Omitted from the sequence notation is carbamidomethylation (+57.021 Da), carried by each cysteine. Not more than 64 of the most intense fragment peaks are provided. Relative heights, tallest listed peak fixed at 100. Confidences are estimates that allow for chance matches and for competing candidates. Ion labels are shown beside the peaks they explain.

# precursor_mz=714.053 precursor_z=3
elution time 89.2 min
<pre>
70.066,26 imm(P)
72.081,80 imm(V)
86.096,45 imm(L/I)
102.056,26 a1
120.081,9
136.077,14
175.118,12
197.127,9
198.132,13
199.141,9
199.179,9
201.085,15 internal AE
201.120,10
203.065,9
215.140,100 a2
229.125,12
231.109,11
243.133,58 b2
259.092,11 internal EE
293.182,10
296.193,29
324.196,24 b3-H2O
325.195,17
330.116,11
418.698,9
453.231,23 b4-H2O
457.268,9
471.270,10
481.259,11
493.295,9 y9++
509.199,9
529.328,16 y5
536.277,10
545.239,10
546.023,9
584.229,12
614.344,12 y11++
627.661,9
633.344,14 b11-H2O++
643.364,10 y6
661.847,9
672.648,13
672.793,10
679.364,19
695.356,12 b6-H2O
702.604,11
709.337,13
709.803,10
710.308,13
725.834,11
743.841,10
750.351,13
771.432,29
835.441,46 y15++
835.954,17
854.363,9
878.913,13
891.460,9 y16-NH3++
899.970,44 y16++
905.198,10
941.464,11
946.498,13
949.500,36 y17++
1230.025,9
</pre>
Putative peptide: ELVEELAELEKVDNPTAIK, 90%
PTMs: none
Theoretical neutral mass: 2139.1311 Da
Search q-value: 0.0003
Species: Haloferax mediterranei
Order taken from the database: E1-L2, E5-E8, L9-E10, K11-D13, P15-K19

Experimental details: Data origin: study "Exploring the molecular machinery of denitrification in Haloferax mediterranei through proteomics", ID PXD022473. Sample species: Haloferax mediterranei ATCC 33500. Experimental condition: strain: R-4 (ATCC 33500); material: membrane fraction (detergent micelles); genotype: wild type; treatment: anaerobic with 50 mM nitrate (denitrifying); time: 6 days anaerobic incubation; medium: 20% salt water with 0.5% yeast extract; extract: Triton X-100 solubilised membrane proteins; method: reversed-phase peptide LC, positive ESI QTOF, Auto MS/MS. The digest was prepared with trypsin. Fragmentation = CID.